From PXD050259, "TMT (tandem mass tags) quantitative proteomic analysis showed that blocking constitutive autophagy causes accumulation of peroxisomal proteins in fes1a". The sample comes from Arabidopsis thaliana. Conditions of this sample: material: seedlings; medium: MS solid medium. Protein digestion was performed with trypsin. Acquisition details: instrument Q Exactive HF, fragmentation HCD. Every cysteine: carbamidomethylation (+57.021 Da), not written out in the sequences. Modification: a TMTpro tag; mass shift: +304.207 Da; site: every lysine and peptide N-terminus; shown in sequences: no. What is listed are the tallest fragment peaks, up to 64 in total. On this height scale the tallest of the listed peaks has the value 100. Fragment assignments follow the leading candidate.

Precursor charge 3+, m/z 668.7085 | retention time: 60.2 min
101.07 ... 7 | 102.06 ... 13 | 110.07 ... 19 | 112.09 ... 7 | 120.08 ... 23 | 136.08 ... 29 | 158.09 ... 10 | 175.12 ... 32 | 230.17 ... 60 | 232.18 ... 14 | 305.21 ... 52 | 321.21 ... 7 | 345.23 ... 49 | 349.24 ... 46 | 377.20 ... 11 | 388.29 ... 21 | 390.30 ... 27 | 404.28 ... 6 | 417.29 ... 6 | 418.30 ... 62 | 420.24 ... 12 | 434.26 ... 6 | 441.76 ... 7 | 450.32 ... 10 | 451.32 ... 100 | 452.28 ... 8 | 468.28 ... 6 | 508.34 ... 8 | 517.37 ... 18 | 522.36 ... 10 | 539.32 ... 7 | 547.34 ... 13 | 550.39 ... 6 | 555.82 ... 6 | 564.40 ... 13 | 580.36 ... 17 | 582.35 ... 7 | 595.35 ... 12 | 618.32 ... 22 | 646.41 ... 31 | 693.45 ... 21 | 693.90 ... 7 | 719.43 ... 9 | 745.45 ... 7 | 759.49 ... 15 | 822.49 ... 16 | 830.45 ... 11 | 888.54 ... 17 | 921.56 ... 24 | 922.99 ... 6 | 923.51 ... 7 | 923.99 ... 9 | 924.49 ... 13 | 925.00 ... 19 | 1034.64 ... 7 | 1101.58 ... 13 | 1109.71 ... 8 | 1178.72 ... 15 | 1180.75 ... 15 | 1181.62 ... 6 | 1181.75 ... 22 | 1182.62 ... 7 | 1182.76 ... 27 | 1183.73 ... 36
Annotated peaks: 175.12 = y1; 345.23 = y3; 618.32 = y6; 418.30 = b1; 547.34 = b2; 452.28 = b5 2+; 693.90 = b10 2+; 830.45 = b13 2+; 158.09 = y1-NH3; 390.30 = a1; 102.06 = immonium E; 112.09 = immonium R-NH3; 305.21 = whole tag
Call: LEISRPSLADASDIGR
Est. probability: 0.90
Molecular formula: C79[13C]7H147N23[15N]2O29
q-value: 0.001
Observed mass: 2003.104 Da